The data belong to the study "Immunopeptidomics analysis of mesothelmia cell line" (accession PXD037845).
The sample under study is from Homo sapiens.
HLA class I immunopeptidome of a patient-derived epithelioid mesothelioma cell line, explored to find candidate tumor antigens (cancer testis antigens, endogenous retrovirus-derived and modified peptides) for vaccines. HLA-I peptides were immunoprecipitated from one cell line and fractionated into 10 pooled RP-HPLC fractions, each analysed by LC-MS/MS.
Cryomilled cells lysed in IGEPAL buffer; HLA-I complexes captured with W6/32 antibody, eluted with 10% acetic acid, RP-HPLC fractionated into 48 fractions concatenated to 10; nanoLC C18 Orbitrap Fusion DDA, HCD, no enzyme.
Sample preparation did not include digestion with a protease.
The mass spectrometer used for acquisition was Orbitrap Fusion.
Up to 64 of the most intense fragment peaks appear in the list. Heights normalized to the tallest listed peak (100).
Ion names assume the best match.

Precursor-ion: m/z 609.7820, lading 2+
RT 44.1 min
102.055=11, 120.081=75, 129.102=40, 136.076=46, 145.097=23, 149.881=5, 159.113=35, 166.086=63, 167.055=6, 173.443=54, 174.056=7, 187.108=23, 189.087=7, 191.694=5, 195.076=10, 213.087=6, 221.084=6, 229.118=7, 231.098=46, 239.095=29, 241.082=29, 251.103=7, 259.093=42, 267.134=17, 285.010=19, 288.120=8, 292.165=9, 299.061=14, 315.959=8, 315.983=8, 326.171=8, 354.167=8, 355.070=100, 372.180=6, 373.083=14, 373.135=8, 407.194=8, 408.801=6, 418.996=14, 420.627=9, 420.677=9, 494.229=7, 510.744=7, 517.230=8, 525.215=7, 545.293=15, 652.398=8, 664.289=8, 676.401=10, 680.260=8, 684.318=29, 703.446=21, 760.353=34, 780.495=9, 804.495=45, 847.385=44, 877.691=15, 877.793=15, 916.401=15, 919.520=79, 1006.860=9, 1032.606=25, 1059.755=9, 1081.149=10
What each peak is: y1+ = 166.09 | y2+ = 267.13 | y3+ = 354.17 | y6+ = 684.32 | y7+ = 847.39 | b2+ = 259.09 | b3+ = 372.18 | b2-H2O+ = 241.08 | b4-H2O+ = 517.23 | b6-H2O+ = 760.35 | a1+ = 102.06 | a2+ = 231.10 | int(YKD) = 407.19 | int(YKDS) = 494.23 | immonium F = 120.08 | immonium Y = 136.08
Likeliest peptide: EEIYKDSSTF, probability 0.99
PTMs: none | Chemical formula: C54H79N11O21 | Calculated mass: 1217.5452 Da | Error: +3.5 ppm | Intensity explained: 37% | Backbone bonds with an ion: 6 of 9 | Protein match: N(6)-adenosine-methyltransferase non-catalytic subunit METTL14 (METTL14, Q9HCE5) | Protein positions: 97-106 | Residues whose order the peaks leave open: K5-S7